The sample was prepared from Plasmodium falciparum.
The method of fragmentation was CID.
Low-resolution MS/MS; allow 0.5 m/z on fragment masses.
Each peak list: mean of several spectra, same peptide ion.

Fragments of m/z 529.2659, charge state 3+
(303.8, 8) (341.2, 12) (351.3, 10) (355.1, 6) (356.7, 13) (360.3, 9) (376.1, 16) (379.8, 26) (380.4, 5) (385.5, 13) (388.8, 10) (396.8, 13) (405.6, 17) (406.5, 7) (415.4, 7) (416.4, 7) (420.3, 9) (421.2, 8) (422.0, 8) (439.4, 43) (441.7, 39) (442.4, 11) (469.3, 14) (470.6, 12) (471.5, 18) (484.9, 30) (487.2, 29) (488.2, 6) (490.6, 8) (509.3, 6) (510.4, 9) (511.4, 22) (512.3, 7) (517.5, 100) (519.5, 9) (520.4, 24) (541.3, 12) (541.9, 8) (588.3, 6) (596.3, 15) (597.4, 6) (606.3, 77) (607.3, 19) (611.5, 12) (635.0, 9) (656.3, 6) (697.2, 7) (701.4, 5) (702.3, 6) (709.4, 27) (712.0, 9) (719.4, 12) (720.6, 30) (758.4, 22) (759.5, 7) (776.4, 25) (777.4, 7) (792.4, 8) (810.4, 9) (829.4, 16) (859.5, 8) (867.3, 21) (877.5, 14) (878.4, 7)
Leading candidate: S(ph)NSKVITGLTETQK
Chance of being right: 0.80
Other contenders: SNS(ph)KVITGLTETQK (confidence 0.20)
These differ only in where the modification sits.
Taxon: Plasmodium falciparum
Fragment matches (best match):
y5²⁺: 303.8
b7-H3PO4²⁺: 356.7
y6²⁺: 360.3
y3: 376.1
b8-H3PO4²⁺: 385.5
y7²⁺: 388.8
b7-H2O²⁺: 396.8
b7²⁺: 405.6
y8²⁺: 439.4
b9-H3PO4²⁺: 441.7
b10²⁺: 541.3
y5-H2O: 588.3
b5: 596.3
b5 isotope: 597.4
y5: 606.3
b12²⁺: 656.3
b6: 709.4
y6: 719.4
b13²⁺: 720.6
y7: 776.4
y7 isotope: 777.4
b7-H2O: 792.4
b7: 810.4
b8: 867.3
y8: 877.5
y8 isotope: 878.4